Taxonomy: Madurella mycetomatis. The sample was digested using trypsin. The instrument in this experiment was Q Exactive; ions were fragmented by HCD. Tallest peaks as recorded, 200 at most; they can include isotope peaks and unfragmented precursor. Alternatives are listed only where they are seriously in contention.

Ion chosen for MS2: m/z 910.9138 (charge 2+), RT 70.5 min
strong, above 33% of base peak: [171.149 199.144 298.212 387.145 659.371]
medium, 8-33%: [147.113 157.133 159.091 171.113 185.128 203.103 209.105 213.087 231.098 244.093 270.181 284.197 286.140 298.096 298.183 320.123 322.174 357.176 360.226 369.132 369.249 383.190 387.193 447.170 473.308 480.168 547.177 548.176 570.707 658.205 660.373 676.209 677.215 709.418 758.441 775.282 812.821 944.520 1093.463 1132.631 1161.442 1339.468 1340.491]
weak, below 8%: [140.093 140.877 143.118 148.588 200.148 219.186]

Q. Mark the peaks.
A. 387.145 [y3]; 547.177 [y4]; 676.209 [y5]; 775.282 [y6]; 1339.468 [y11]; 199.144 [b2]; 298.212 [b3]; 369.249 [b4]; 369.132 [y3-H2O]; 658.205 [y5-H2O]; 171.149 [a2]; 270.181 [int(VVA)]; 284.197 [int(VAI)]; 286.140 [int(IGD)]; 320.123 [int(GDF)]; 357.176 [int(AIGD)]; 200.148 [b2 13C]; 548.176 [y4 13C]; 677.215 [y5 13C]

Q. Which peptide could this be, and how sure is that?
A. VVVAIGDFMNVEC(+57.02)HAC(+57.02)
Assignment confidence: 0.99

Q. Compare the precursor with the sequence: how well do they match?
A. theoretical_mz=910.9101; error=+4.1 ppm.

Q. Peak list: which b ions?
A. b2, b3 and b4.